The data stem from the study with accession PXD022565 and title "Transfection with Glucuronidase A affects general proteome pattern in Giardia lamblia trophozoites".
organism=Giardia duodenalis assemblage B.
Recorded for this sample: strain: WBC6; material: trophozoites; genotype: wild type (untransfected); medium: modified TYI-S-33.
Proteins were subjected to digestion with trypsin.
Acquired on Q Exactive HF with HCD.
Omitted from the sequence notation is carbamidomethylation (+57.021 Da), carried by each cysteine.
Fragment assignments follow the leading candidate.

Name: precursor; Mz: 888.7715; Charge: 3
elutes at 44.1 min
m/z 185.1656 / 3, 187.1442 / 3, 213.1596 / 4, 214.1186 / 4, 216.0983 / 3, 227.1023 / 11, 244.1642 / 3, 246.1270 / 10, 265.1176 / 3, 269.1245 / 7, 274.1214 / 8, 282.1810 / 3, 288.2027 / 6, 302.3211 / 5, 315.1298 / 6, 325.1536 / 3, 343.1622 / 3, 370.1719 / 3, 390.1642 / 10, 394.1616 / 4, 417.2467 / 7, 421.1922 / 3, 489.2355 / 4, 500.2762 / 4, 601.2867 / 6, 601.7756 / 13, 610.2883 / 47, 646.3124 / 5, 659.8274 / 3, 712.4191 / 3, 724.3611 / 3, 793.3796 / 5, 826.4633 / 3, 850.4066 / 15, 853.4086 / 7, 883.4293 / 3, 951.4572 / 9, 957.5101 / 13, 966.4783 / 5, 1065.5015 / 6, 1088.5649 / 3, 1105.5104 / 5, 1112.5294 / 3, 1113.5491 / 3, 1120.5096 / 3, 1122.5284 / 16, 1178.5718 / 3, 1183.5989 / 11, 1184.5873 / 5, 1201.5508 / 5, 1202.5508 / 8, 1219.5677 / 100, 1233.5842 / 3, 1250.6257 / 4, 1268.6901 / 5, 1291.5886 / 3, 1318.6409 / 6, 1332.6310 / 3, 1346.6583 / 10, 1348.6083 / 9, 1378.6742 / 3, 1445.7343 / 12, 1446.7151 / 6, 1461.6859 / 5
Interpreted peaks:
  288.2027 y2 +LR
  417.2467 y3 +E
  646.3124 y5 +ND
  793.3796 y6 +F
  850.4066 y7 +G
  951.4572 y8 +T
  1065.5015 y9 +N
  1122.5284 y10 +G
  1219.5677 y11 +P
  610.2883 y11²⁺
  1318.6409 y12 +V
  659.8274 y12²⁺
  712.4191 b6
  826.4633 b7 +N
  957.5101 b8 +M
  1183.5989 b10 +PE
  1346.6583 b11 +Y
  1445.7343 b12 +V
  1105.5104 y10-NH3
  1201.5508 y11-H2O
  1202.5508 y11-NH3
  601.2867 y11-H2O²⁺
  601.7756 y11-NH3²⁺
  214.1186 int(VN)
  216.0983 int(NT)
  227.1023 int(PE)
  269.1245 int(PGN)
  343.1622 int(EVN)
  370.1719 int(PGNT)
  390.1642 int(PEY)
  489.2355 int(PEYV)
Proposed sequence: IKEIEVNMPEYVPGNTGFNDELR (high, 99%)
Mods: none | Elemental formula: C117H182N30O39S | Error: +1.0 ppm | Matched intensity: 71% | Bonds covered: 14 of 22